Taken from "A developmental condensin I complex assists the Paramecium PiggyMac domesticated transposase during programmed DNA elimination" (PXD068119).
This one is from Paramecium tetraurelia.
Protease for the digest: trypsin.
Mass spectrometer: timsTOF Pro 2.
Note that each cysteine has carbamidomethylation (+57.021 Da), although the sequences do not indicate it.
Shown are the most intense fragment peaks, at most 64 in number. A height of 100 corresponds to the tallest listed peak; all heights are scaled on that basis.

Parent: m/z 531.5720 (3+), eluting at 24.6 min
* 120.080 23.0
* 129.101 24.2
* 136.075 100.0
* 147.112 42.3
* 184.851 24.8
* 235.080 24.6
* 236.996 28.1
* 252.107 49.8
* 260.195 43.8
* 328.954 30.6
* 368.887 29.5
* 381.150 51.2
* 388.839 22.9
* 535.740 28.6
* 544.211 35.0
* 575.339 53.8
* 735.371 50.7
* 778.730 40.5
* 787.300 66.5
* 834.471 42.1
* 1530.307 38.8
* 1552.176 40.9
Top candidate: NHEYQDACTVDIK [0.99]
Mods: only the fixed ones; Mass error: +0.3 ppm; Share of listed intensity explained: 61%; Backbone bonds with an ion: 8 of 12; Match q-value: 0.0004; Protein's organism: Paramecium tetraurelia; Precursor neutral mass: 1591.694 Da
Fragment matches: imm(Y) 136.075, b6 787.300, y5 575.339, b3 381.150, y6 735.371, b2 252.107, y2 260.195, y1 147.112, b4 544.211, b2-17 235.080, y1-18 129.101